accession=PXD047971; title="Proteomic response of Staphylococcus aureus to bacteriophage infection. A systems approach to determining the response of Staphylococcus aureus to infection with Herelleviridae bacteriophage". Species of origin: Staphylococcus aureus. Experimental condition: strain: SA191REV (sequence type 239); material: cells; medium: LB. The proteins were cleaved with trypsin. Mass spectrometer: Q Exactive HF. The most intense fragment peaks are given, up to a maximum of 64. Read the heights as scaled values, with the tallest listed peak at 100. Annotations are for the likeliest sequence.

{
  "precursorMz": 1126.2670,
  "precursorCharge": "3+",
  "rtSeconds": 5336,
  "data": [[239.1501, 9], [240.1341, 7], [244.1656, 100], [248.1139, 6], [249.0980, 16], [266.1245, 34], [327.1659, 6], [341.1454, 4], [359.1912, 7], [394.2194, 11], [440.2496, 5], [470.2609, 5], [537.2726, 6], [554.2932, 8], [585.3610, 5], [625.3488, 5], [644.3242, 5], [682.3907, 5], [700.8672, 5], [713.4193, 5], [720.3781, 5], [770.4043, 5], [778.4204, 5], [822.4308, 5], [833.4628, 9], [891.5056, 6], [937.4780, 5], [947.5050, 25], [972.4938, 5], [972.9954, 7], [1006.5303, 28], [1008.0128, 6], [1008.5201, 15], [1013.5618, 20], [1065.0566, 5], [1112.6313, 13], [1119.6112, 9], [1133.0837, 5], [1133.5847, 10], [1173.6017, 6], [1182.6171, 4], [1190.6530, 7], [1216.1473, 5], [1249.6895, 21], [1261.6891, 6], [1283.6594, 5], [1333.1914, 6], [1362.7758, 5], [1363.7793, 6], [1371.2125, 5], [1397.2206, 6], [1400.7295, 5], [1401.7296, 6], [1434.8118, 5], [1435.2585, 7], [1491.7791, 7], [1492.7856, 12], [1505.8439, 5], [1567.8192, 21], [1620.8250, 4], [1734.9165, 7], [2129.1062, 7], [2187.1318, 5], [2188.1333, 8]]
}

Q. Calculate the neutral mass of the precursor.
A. By the relation M = (m/z − 1.00728) × 3, M is 3375.779 Da.

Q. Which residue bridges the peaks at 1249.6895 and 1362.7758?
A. The residue mass of leucine or isoleucine (L/I) is 113.0841, which matches the gap of 113.0863.

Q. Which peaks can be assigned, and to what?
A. y2 at 244.1656; b2 at 266.1245; b8 at 947.5050; y11 at 1249.6895; y9 at 1013.5618; b2-NH3 at 249.0980; y10 at 1112.6313; b3 at 394.2194; b21++ 13C at 1133.5847; b7 at 833.4628; int(PTQLN) at 554.2932; b18++ 13C at 972.9954; y27-NH3++ at 1435.2585; y3 at 359.1912; b10 at 1173.6017; b19++ at 1008.0128; int(PTQ) at 327.1659; b13 13C at 1401.7296; b2-H2O at 248.1139; y12 13C at 1363.7793; y11++ at 625.3488; b13 at 1400.7295; y12 at 1362.7758; b13++ at 700.8672; b21++ at 1133.0837; int(QLLD) at 470.2609; y5 at 585.3610; b18++ at 972.4938; int(PTQL) at 440.2496; b12++ at 644.3242; b6 at 720.3781; y6 at 713.4193; b22++ at 1182.6171; int(NPE) at 341.1454

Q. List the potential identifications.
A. {"HQKPTQLNPEGGILETEAAIHVSNVQLLDPK": "almost certain, 99%"}

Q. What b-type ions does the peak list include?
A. b2, b3, b6, b7, b8, b10, b12, b13, b18, b19, b21 and b22.

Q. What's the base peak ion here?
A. Identity of m/z 244.1656: y2 - the last 2 residues (PK), charge 1+.

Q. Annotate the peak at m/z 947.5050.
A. The m/z 947.5050 peak is b8, meaning the first 8 residues (HQKPTQLN), charge 1+.

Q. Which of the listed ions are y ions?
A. y2, y3, y5, y6, y9, y10, y11 and y12.